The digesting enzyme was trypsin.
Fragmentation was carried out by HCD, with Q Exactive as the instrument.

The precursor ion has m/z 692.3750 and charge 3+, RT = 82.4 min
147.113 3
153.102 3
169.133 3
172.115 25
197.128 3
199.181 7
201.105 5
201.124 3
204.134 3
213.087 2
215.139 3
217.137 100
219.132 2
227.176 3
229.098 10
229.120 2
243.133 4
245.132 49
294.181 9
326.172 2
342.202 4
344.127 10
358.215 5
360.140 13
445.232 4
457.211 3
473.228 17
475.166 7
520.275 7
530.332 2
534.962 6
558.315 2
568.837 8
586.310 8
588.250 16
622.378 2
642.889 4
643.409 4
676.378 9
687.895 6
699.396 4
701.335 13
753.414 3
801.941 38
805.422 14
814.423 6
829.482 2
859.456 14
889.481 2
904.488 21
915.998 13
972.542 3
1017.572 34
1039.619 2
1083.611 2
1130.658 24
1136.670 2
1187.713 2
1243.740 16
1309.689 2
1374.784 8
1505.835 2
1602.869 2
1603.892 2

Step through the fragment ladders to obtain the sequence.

The precursor, m/z 692.3750 with charge state 3+, has neutral mass 2074.103 Da.

y ladder, starting at 19.018 for water plus a proton, read from the C-terminus:
y1 147.113: +128.095 = K
y2 294.181: +147.068 = F
y4 520.275: +226.094 = tentatively E + P, order unknown
y5 676.378: +156.103 = R
y6 805.422: +129.044 = E
y7 904.488: +99.066 = V
y8 1017.572: +113.084 = L/I
y9 1130.658: +113.086 = L/I
y10 1243.740: +113.082 = L/I
y11 1374.784: +131.044 = M
y12 1505.835: +131.051 = M
y13 1602.869: +97.034 = P
From: last y ion; to: whole peptide (MH+); difference: 472.24 = a gap that this step does not resolve

b ions, from the N-terminus, starting at a proton (1.007):
b2 245.132: +244.125 = tentatively F + P, or L/I + M, order unknown
b3 358.215: +113.083 = L/I
b 701.335: +343.120 = a gap that this step does not resolve

From b 358.215, y 1602.869 and the neutral mass: 115.03 = D

Partial sequence: <gap 244.125>LDPMMLLLVER<gap 226.094>FK. Each L may be isoleucine.

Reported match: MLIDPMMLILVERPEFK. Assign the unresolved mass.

244.125 Da is ML, whose residues add up to 244.125.
226.094 Da is PE, whose residues add up to 226.095.
Total: 2074.103 Da calculated, 2074.103 Da from the precursor.

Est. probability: 99%
Ion assignments:
y1	147.113
y2	294.181
y4	520.275
y5	676.378
y6	805.422
y7	904.488
y8	1017.572
y9	1130.658
y10	1243.740
y10^2	622.378
y11	1374.784
y11^2	687.895
y12	1505.835
y12^2	753.414
y13	1602.869
y13^2	801.941
y14^2	859.456
y15^2	915.998
y16^2	972.542
b2	245.132
b3	358.215
b6	701.335
a2	217.137
int. LI-CO	199.181
int. PM-CO	201.105
int. ID-CO	201.124
int. DP	213.087
int. LI	227.176
int. PM	229.098
int. ID	229.120
int. IDP	326.172
int. LID	342.202
int. DPM	344.127
int. PMM	360.140
int. IDPM	457.211
int. PMML	473.228
int. DPMM	475.166
int. PMMLI	586.310
int. PMMLIL	699.396